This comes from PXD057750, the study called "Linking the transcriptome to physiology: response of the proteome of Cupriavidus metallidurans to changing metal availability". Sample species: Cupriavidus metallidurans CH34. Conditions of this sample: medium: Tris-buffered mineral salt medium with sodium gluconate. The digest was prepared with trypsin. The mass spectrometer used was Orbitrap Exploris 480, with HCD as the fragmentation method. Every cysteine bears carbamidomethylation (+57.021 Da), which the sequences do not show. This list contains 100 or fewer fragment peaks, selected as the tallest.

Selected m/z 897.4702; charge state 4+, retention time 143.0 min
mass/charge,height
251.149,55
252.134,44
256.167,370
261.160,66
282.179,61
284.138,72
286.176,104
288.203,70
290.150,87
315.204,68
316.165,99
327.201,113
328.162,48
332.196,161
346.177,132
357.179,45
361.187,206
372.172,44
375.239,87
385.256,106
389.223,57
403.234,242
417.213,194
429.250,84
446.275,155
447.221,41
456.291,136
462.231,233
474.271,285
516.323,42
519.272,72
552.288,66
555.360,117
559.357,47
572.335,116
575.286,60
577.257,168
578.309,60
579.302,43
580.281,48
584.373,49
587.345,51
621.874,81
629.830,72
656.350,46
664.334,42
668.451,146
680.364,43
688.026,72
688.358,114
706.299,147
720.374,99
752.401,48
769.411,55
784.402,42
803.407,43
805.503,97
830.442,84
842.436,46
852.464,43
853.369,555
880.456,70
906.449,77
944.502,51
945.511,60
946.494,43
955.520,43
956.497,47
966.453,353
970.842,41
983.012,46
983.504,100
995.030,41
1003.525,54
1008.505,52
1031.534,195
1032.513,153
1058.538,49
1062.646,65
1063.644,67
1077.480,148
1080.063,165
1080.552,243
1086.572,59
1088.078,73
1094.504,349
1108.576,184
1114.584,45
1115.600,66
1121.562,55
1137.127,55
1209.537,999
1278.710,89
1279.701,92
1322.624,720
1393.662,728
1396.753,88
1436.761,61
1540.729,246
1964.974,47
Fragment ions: 288.203 y2 +LR, 385.256 y3 +P, 456.291 y4 +A, 555.360 y5 +V, 668.451 y6 +L, 805.503 y7 +H, 1062.646 y10 +SGL, 1278.710 y12 +SE, 1436.761 y14 +SA, 769.411 y15^2 +T, 1964.974 y20, 983.012 y20^2, 1031.534 y21^2 +P, 688.026 y21^3, 1080.063 y22^2 +P, 720.374 y22^3, 1108.576 y23^2 +G, 346.177 b3 +TPF, 417.213 b4 +A, 580.281 b5 +Y, 1008.505 b9, 629.830 b11^2 +LH, 587.345 y11-18^2, 328.162 b3-18, 688.358 y21^3+i, 1063.644 y10+i
Shortlist:
1. TPFAYVTLDLHLGPPPESGGTSASESGLHLVAPLR [very high]
Calculated mass: 3585.8467 Da | Mass error: +1.4 ppm | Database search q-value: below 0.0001 | Protein: RegA, response regulator containing a Fis-type DNA-binding domain (regA, Q1LS55) | Order not fixed by the main ion series: T1-F3, V6-D9, L10-H11, P16-G20, S22-A23, S24-E25, S26-L28, L34-R35